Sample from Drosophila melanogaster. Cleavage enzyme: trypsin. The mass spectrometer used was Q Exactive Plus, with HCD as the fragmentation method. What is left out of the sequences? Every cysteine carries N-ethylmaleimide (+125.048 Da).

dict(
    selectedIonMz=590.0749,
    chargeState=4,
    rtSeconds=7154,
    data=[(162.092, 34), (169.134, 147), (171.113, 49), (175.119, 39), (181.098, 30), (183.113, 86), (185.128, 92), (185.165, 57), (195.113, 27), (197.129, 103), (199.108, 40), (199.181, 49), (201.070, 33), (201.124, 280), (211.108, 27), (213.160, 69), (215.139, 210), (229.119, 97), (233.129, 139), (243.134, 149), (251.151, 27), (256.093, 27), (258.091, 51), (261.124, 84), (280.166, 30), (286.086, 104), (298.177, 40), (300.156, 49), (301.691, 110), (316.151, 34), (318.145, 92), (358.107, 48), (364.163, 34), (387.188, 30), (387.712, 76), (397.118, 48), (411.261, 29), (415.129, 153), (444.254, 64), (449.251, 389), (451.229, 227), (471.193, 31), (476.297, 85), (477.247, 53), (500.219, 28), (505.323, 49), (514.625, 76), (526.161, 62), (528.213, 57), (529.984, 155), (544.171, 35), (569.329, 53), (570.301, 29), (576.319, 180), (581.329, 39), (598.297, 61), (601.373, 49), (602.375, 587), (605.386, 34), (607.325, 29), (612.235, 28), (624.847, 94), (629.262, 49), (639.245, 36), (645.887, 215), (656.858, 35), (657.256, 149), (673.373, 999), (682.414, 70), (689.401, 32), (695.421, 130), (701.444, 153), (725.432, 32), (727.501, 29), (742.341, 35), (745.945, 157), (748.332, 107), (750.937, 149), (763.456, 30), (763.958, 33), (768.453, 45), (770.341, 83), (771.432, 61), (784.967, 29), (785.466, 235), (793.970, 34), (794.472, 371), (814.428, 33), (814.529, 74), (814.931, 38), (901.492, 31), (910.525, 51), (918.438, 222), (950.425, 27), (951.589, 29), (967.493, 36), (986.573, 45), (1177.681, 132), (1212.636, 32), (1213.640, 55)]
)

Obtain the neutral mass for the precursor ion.
Evaluating 4 × (m/z − 1.00728) gives 2356.270 Da.

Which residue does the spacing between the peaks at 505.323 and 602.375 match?
Taking the difference yields 97.052, in agreement with proline (P), residue mass 97.053.

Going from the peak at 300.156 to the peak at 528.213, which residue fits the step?
The observed gap, 228.057, agrees with the residue mass of cysteine (C) with N-ethylmaleimide, 228.057.

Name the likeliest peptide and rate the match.
LEGCELPTVLPEHLVPPSK[+8.0142]R[+10.0083] (99%)

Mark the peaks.
y1 = 185.13 | a2 = 215.14 | b2 = 243.13 | int(PTV-H2O) = 280.17 | int(PTV) = 298.18 | b3 = 300.16 | y5++ = 301.69 | int(PEH) = 364.16 | int(EGC-H2O) = 397.12 | int(LPTV) = 411.26 | int(EGC) = 415.13 | int(CEL) = 471.19 | y8++ = 476.30 | int(LPEH) = 477.25 | a4 = 500.22 | y4 = 505.32 | b4 = 528.21 | y14+++ = 529.98 | int(EGCE) = 544.17 | int(PEHLV) = 576.32 | y5 = 602.38 | a5 = 629.26 | b5-H2O = 639.25 | y11++ = 645.89 | b5 = 657.26 | y12++ = 695.42 | y6 = 701.44 | a6 = 742.34 | y13++ = 745.95 | b6 = 770.34 | y14-H2O++ = 785.47 | y14++ = 794.47 | y7 = 814.53 | b8-H2O = 950.43 | y8 = 951.59 | y10 = 1177.68

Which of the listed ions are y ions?
y1, y4, y5, y6, y7, y8, y10, y11, y12, y13 and y14.

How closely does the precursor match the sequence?
The computed m/z is 590.0718; the error is therefore +5.3 ppm.